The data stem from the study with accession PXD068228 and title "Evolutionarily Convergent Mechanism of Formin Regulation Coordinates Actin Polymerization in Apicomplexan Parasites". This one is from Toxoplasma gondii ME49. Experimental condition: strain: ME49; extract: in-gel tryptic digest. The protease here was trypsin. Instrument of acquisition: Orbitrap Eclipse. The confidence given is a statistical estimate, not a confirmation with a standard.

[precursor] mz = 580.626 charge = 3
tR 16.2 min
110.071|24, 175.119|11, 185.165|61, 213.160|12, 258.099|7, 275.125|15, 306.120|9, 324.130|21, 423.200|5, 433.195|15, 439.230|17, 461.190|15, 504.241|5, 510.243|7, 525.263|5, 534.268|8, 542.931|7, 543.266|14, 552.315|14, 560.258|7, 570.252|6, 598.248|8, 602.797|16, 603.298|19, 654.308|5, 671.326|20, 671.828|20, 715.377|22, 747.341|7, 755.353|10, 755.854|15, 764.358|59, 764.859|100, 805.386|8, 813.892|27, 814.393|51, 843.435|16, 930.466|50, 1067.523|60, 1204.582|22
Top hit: IVGEHHHSQYIYTR (confidence 99%)
Chemical formula: C78H114N24O22
Backbone bonds with an ion: 11 of 13
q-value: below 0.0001
Protein's organism: Toxoplasma gondii
Measured neutral mass: 1738.856 Da
Peaks accounted for: 764.859 is y(12)^2+ isotope; 185.165 is a(2); 1067.523 is y(8); 764.358 is y(12)^2+; 814.393 is y(13)^2+ isotope; 930.466 is y(7); 813.892 is y(13)^2+; 110.071 is imm(H); 1204.582 is y(9); 715.377 is y(5); 324.130 is int(GEH); 671.828 is y(10)^2+ isotope; 671.326 is y(10)^2+; 603.298 is y(9)^2+ isotope; 439.230 is y(3); 602.797 is y(9)^2+; 843.435 is y(6); 755.854 is y(12)-H2O^2+ isotope; 275.125 is int(HH); 461.190 is int(GEHH); 552.315 is y(4); 213.160 is b(2); 175.119 is y(1); 755.353 is y(12)-H2O^2+; 306.120 is int(GEH-H2O); 805.386 is y(13)-NH3^2+; 534.268 is y(8)^2+; 542.931 is y(13)^3+; 525.263 is y(8)-H2O^2+; 504.241 is b(9)-H2O^2+; 423.200 is int(VGEH)